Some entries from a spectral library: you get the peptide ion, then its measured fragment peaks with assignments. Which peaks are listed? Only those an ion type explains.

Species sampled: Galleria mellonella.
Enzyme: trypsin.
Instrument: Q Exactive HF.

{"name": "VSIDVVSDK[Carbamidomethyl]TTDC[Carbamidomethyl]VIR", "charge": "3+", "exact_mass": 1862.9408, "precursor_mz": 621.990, "Mz": [201.124,215.103,229.119,268.165,271.177,282.182,286.176,288.202,314.172,316.151,328.188,387.224,387.271,397.210,401.204,415.220,486.292,514.290,525.275,547.304,582.788,617.300,626.304,662.332,666.834,675.840,725.374,763.378,782.887,783.389,839.433,864.428,882.947,883.447,1049.544,1164.572,1233.587,1251.604,1350.677,1564.769], "I": [290,333,255,62,46,146,66,94,129,493,212,124,67,84,58,414,47,59,209,574,215,108,712,202,88,563,290,533,425,571,193,848,202,287,343,276,89,999,332,48], "ann": ["internal SI","internal DV","internal ID","internal VVS-H2O","y2-NH3","b3-H2O","internal VVS","y2","internal DVV","internal SID","internal IDV","a4","y3","b4-H2O","internal DVVS","b4","a5","b5","y8²⁺","y4","y9²⁺","y10-H2O²⁺","y10²⁺","y5","y11-H2O²⁺","y11²⁺","y12²⁺","y6","y13²⁺","y13²⁺ iso1","y14²⁺","y7","y15²⁺","y15²⁺ iso1","y8","y9","y10-H2O","y10","y11","y13"]}
Probability: 0.90

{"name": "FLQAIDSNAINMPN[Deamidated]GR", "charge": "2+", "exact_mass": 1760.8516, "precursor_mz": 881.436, "Mz": [200.103,215.115,232.141,233.165,242.150,261.160,313.188,329.158,347.169,388.147,389.219,426.210,427.194,428.214,432.263,443.231,444.221,460.257,545.346,573.339,575.259,672.278,688.363,689.304,742.353,802.392,873.427,932.485,960.483,987.469,1074.503,1172.509,1189.527,1302.614,1356.632,1373.652,1484.683,1501.715], "I": [143,38,999,390,225,213,208,60,266,45,519,48,153,60,53,37,863,362,44,47,160,71,64,428,90,263,227,142,59,200,482,94,931,494,36,526,94,73], "ann": ["internal QA","y2-NH3","y2","a2","internal LQ","b2","internal LQA","y3-H2O","y3","internal DSNA","b3","y4-H2O","y4-NH3","internal QAID","a4","b4-NH3","y4","b4","a5","b5","y5","y6-NH3","b6","y6","y14-H2O²⁺","y7","y8","a9","b9","y9","y10","y11-NH3","y11","y12","y13-NH3","y13","y14-NH3","y14"]}
Probability: 0.99